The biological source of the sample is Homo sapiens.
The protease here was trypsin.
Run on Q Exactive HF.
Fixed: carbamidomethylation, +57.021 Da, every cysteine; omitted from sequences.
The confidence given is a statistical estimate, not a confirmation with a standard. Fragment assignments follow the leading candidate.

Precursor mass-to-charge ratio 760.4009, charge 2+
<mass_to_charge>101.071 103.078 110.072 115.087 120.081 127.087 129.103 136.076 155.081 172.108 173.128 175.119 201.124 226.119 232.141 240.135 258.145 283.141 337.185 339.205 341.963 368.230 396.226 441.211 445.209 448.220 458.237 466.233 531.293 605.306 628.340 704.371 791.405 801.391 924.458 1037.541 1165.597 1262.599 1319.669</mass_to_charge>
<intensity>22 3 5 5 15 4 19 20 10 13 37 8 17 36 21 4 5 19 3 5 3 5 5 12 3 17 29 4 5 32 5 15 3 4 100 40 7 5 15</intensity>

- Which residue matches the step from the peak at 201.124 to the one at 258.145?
  The distance between the peaks is 57.021, which fits the residue mass of glycine (G), 57.021.

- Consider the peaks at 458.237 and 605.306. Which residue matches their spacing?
  The difference is 147.069, which corresponds to phenylalanine (F), residue mass 147.068.

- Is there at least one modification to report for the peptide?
  None.

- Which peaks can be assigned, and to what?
  175.119 = y1, 232.141 = y2, 458.237 = y4, 605.306 = y5, 704.371 = y6, 924.458 = y8, 1037.541 = y9, 1165.597 = y10, 1319.669 = y12, 201.124 = b2, 258.145 = b3, 441.211 = y4-NH3, 240.135 = b3-H2O, 337.185 = b4-H2O, 466.233 = b5-NH3, 173.128 = a2, 127.087 = internal GP-CO, 155.081 = internal GP, 226.119 = internal PQ, 283.141 = internal GPQ, 339.205 = internal PQL, 396.226 = internal LGPQ, 101.071 = imm(Q), 120.081 = imm(F), 136.076 = imm(Y)

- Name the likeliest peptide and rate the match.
  SLGPQLYGVFPEGR (almost certain)

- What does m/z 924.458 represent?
  mz=924.458; ion=y8; description=the last 8 residues (YGVFPEGR), charge 1+

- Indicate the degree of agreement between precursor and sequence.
  The m/z should be 760.3988 in theory, so the error is +2.7 ppm.

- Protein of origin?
  Choline/ethanolamine kinase (CHKB, Q9Y259), residues 130 to 143.